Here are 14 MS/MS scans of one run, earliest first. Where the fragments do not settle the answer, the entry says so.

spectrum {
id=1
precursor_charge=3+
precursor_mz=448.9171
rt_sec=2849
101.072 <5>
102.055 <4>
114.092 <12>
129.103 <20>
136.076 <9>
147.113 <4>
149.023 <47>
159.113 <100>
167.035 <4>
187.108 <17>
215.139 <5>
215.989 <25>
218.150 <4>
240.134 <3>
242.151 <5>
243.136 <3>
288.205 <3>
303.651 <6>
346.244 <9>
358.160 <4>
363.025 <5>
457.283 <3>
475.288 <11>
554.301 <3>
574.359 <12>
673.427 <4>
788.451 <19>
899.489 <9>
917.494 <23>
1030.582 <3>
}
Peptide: SVGAIEDVVEKAK (confident, 99%)
Elemental formula: C58H101N15O21 | Calculated monoisotopic mass: 1343.7296 Da | Precursor mass error: -0.1 ppm | Backbone bonds with an ion: 10 of 12 | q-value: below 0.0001 | Precursor neutral mass: 1343.729 Da | Order not fixed by the main ion series: S1-V2, G3-A4
Ion assignments: 102.055 = E immonium; 129.103 = y1-H2O; 147.113 = y1; 159.113 = a2; 187.108 = b2; 215.139 = int IE-CO; 218.150 = y2; 242.151 = int GAI; 243.136 = int IE; 346.244 = y3; 358.160 = int IED; 475.288 = y4; 574.359 = y5; 673.427 = y6; 788.451 = y7; 899.489 = y8-H2O; 917.494 = y8; 1030.582 = y9

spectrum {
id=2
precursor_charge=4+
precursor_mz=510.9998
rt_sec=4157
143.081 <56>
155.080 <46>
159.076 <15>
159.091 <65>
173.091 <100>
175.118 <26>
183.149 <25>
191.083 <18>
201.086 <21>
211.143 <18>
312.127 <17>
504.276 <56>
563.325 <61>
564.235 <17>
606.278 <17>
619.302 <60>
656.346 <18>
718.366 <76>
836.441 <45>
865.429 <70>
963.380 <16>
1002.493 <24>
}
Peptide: AESMSSHPLVHFVDSLER (fairly confident, 90%)
Elemental formula: C88H137N25O29S | Calculated monoisotopic mass: 2039.9735 Da | Precursor mass error: -1.7 ppm | Backbone bonds with an ion: 8 of 17 | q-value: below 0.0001 | Precursor neutral mass: 2039.970 Da | Order not fixed by the main ion series: A1-E2, S3-H7, P8-V10, S15-E17
Ion assignments: 173.091 = a2; 175.118 = y1; 183.149 = int PL-CO; 201.086 = b2; 211.143 = int PL; 312.127 = int SSH; 504.276 = y4; 619.302 = y5; 656.346 = y11 2+; 718.366 = y6; 865.429 = y7; 1002.493 = y8

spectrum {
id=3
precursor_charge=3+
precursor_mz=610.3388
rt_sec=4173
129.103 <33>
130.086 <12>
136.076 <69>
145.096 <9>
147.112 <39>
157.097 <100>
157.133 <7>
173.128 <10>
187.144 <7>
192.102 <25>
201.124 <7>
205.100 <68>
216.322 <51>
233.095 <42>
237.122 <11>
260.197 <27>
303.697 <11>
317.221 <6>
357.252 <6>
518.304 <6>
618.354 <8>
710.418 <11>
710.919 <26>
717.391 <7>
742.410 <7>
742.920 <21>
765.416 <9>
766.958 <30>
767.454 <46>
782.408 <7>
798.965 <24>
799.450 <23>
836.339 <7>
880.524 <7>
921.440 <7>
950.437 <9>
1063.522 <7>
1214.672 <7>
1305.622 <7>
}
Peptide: TMIAIREPSLGPVM[Oxidation]GIK (fairly confident, 90%)
Elemental formula: C80H141N21O23S2 | Calculated monoisotopic mass: 1827.9951 Da | Precursor mass error: -0.3 ppm | Backbone bonds with an ion: 6 of 16 | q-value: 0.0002 | Precursor neutral mass: 1827.995 Da | Order not fixed by the main ion series: T1-M2, A4-L10, G11-M14
Ion assignments: 129.103 = y1-H2O; 130.086 = y1-NH3; 147.112 = y1; 205.100 = a2; 233.095 = b2; 260.197 = y2; 317.221 = y3; 710.418 = y14-CH4SO 2+; 717.391 = y7; 742.410 = y14 2+; 766.958 = y15-CH4SO 2+; 767.454 = y15-CH4SO 2+ M+1; 798.965 = y15 2+

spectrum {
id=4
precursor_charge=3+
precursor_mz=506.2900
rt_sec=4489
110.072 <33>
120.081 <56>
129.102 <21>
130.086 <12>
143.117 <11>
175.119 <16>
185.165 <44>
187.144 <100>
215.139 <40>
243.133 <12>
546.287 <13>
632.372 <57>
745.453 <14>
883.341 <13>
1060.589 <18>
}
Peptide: TILEDSLISEIKR (fairly confident, 90%)
Elemental formula: C66H117N17O23 | Calculated monoisotopic mass: 1515.8508 Da | Precursor mass error: -1.7 ppm | Backbone bonds with an ion: 5 of 12 | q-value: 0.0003 | Precursor neutral mass: 1515.848 Da | Order not fixed by the main ion series: T1-I2, L3-E4, D5-L7, S9-K12
Ion assignments: 175.119 = y1; 187.144 = a2; 215.139 = b2; 243.133 = int LE; 632.372 = y5; 745.453 = y6; 1060.589 = y9

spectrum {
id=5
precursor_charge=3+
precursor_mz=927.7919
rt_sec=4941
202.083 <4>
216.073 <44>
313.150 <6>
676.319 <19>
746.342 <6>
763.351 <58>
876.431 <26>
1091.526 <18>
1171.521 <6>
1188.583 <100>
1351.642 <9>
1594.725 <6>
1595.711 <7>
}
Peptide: ALDNSNLLAFKDQYPSQLSGGMQQR (fairly confident, 90%)
Elemental formula: C119H189N35O40S | Calculated monoisotopic mass: 2780.3552 Da | Precursor mass error: -0.5 ppm | Backbone bonds with an ion: 7 of 24 | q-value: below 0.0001 | Precursor neutral mass: 2780.354 Da | Order not fixed by the main ion series: A1-K11, D12-Q13, S16-Q17, G20-R25
Ion assignments: 202.083 = int NS; 313.150 = int PSQ; 676.319 = y6; 763.351 = y7; 876.431 = y8; 1091.526 = y10; 1188.583 = y11; 1351.642 = y12; 1594.725 = y14

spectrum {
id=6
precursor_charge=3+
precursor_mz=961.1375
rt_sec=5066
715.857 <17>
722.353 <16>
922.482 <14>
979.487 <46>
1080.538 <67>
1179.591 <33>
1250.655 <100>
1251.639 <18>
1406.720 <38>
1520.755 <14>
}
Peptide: NSKGEWFLFDHNGVAVTGTVTFNGQR (fairly confident, 90%)
Elemental formula: C129H189N37O39 | Calculated monoisotopic mass: 2880.3943 Da | Precursor mass error: -1.3 ppm | Backbone bonds with an ion: 8 of 25 | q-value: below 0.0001 | Precursor neutral mass: 2880.391 Da | Order not fixed by the main ion series: N1-H11, G13-V14, T19-V20, T21-R26
Ion assignments: 722.353 = y6; 922.482 = y8; 979.487 = y9; 1080.538 = y10; 1179.591 = y11; 1250.655 = y12; 1406.720 = y14; 1520.755 = y15

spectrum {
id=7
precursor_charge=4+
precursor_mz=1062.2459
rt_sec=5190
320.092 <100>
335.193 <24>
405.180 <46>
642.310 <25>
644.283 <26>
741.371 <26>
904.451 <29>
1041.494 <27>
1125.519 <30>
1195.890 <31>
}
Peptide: DM[Oxidation]GLTQPILGPDGFNDEKYVEGAGAANTNNVHYVSGYSTK (tentative, 60%) / something unlisted (tentative, 40%)
Precursor neutral mass: 4244.954 Da
Ion assignments: 320.092 = b3; 335.193 = y3; 642.310 = y6; 644.283 = b6-H2O; 741.371 = y7; 904.451 = y8; 1041.494 = y9; 1125.519 = y32 3+

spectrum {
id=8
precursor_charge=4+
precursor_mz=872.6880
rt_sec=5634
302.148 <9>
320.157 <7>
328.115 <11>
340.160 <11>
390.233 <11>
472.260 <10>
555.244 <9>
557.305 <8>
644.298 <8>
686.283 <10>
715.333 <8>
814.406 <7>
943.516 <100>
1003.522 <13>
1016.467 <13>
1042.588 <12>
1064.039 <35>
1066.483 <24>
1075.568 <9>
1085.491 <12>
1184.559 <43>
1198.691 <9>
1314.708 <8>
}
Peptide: FATVGGEAVDSVEVPDDLNMKDGVVPNQTISVGK (tentative, 60%) / something unlisted (tentative, 40%)
Precursor neutral mass: 3486.723 Da
Ion assignments: 302.148 = b3-H2O; 320.157 = b3; 328.115 = int PDD; 340.160 = int PNQ; 390.233 = y4; 472.260 = y9 2+; 644.298 = b7-H2O; 686.283 = int PDDLNM; 715.333 = b8-H2O; 814.406 = b9-H2O; 943.516 = y9; 1016.467 = b11-H2O; 1042.588 = y10; 1064.039 = y20 2+; 1198.691 = y12

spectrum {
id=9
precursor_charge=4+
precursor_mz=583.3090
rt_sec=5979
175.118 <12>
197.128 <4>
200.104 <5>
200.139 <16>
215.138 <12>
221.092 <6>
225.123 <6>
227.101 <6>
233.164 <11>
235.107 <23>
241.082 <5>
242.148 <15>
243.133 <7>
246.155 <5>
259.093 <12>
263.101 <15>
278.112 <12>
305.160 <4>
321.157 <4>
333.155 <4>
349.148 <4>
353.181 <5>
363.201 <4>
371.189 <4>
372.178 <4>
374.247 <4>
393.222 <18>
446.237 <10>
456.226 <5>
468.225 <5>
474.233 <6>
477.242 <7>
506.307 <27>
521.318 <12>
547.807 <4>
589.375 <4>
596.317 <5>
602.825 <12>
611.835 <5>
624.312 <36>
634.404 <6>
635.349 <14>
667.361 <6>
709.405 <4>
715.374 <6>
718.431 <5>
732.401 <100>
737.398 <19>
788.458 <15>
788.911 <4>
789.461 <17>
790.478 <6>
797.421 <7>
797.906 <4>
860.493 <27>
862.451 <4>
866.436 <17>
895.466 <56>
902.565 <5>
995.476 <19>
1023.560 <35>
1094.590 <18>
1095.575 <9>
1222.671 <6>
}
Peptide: YGGAFLEELQAKYPELFARK (fairly confident, 90%)
Elemental formula: C110H164N26O30 | Calculated monoisotopic mass: 2329.2107 Da | Precursor mass error: -1.6 ppm | Backbone bonds with an ion: 9 of 19 | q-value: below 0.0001 | Precursor neutral mass: 2329.207 Da | Order not fixed by the main ion series: Y1-G2, F5-Q10, A11-K12, P14-E15, A18-K20
Ion assignments: 221.092 = b2; 278.112 = b3; 321.157 = a4; 349.148 = b4; 374.247 = y3; 521.318 = y4; 634.404 = y5; 667.361 = y11-NH3 2+; 860.493 = y7; 1023.560 = y8; 1222.671 = y10

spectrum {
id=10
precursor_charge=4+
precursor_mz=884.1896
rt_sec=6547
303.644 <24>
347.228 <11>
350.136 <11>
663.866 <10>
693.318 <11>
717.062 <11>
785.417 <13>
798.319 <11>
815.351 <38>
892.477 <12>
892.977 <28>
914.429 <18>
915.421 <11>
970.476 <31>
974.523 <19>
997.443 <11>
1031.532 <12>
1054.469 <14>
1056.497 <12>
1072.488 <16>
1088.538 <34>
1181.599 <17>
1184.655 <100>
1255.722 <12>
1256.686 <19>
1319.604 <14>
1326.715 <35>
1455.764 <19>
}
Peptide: ITDANGNEVTGVSVDNYTNLEAAPQEIRDVLSK with an M+1 precursor (fairly confident, 90%)
Elemental formula: C149H242N42O57 | Calculated monoisotopic mass: 3531.7329 Da | Backbone bonds with an ion: 11 of 32 | Precursor neutral mass: 3532.729 Da (M+1 peak) | Order not fixed by the main ion series: I1-E8, T10-G11, S13-V14, D15-Y17, T18-L20, P24-V30, L31-K33
Ion assignments: 347.228 = y3; 663.866 = y12 2+; 798.319 = b8-NH3; 815.351 = b8; 892.477 = y16 2+; 892.977 = y16 2+ M+1; 914.429 = b9; 997.443 = b10-H2O; 1054.469 = b11-H2O; 1072.488 = b11; 1088.538 = y19 2+; 1181.599 = y21 2+; 1184.655 = y10; 1255.722 = y11; 1326.715 = y12; 1455.764 = y13

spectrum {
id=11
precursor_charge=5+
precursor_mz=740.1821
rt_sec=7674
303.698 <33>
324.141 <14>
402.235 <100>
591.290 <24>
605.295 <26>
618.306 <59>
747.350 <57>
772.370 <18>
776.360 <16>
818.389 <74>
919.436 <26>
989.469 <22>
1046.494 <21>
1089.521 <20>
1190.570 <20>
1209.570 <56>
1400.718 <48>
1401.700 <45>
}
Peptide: SFVTQHAAFGYLALDYGLTQIPITGLTAESEPSAK (fairly confident, 90%)
Elemental formula: C169H258N40O53 | Calculated monoisotopic mass: 3695.8723 Da | Precursor mass error: +0.5 ppm | Backbone bonds with an ion: 11 of 34 | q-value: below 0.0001 | Precursor neutral mass: 3695.874 Da | Order not fixed by the main ion series: S1-F9, L12-I21, P22-I23, G25-L26, S30-E31, P32-K35
Ion assignments: 402.235 = y4; 605.295 = b11 2+; 618.306 = y6; 747.350 = y7; 818.389 = y8; 919.436 = y9; 989.469 = b9; 1046.494 = b10; 1089.521 = y11; 1190.570 = y12; 1209.570 = b11; 1400.718 = y14

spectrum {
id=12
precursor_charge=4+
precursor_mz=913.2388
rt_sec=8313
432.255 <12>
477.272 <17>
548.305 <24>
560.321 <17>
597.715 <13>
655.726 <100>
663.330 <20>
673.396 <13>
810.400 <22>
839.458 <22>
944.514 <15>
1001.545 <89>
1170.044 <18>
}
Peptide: QVVDAVNIPVIGAGGVADGRGAAAVFMLGAEAIQVGTR (tentative, 60%) / something unlisted (tentative, 40%)
Precursor neutral mass: 3648.926 Da
Ion assignments: 432.255 = y4; 560.321 = y5; 673.396 = y6; 839.458 = b8; 944.514 = y9; 1001.545 = y10

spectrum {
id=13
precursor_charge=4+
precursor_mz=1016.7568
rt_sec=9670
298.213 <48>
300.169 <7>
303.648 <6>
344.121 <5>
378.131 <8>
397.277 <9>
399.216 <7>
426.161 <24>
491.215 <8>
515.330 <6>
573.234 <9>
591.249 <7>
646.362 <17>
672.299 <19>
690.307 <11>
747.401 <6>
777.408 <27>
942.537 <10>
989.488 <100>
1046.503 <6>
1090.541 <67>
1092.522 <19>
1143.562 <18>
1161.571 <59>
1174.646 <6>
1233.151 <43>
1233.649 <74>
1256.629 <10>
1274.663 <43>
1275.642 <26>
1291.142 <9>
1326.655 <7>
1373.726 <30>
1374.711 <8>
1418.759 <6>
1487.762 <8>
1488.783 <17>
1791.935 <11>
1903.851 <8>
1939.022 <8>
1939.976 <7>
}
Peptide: EAGADFVGEDDLVQKINGGWLDFDVVIATPDMMAIVGR (fairly confident, 90%)
Elemental formula: C180H279N45O58S2 | Calculated monoisotopic mass: 4062.9707 Da | Precursor mass error: +6.7 ppm | Backbone bonds with an ion: 10 of 37 | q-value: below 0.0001 | Precursor neutral mass: 4062.998 Da | Order not fixed by the main ion series: E1-F6, G8-V25, P30-D31, A34-R38
Ion assignments: 300.169 = int WL; 378.131 = int DFD; 426.161 = b5-H2O; 491.215 = int LDFD; 515.330 = y5; 573.234 = b6-H2O; 591.249 = b6; 646.362 = y6; 672.299 = b7-H2O; 690.307 = b7; 777.408 = y7; 989.488 = y9; 1090.541 = y10; 1143.562 = y11-H2O; 1161.571 = y11; 1256.629 = y12-H2O; 1274.663 = y12; 1373.726 = y13

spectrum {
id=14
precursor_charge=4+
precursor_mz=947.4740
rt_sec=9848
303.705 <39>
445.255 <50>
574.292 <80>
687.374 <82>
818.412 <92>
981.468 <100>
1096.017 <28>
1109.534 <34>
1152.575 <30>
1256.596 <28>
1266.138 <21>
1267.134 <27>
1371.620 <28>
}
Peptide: KYEDAEEIVDLLIRNEC[Carbamidomethyl]VLIDFQYMLEAQAR (fairly confident, 90%)
Elemental formula: C167H264N42O54S2 | Calculated monoisotopic mass: 3785.8644 Da | Precursor mass error: +0.6 ppm | Backbone bonds with an ion: 8 of 30 | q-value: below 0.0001 | Precursor neutral mass: 3785.867 Da | Order not fixed by the main ion series: K1-I20, A28-R31
Ion assignments: 445.255 = y4; 574.292 = y5; 687.374 = y6; 818.412 = y7; 981.468 = y8; 1109.534 = y9; 1256.596 = y10; 1266.138 = b21 2+; 1371.620 = y11

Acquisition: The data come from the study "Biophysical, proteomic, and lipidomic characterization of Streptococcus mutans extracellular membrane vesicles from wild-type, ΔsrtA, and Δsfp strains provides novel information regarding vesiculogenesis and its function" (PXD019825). Sample source (organism): Streptococcus mutans serotype C. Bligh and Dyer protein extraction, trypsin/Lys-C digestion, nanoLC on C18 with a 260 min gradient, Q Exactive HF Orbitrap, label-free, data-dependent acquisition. Conditions of this sample: material: cytoplasmic membrane; medium: Terleckyj defined medium; genotype: sfp deletion. Proteins were subjected to digestion with trypsin. What were the spectra measured on? Q Exactive HF.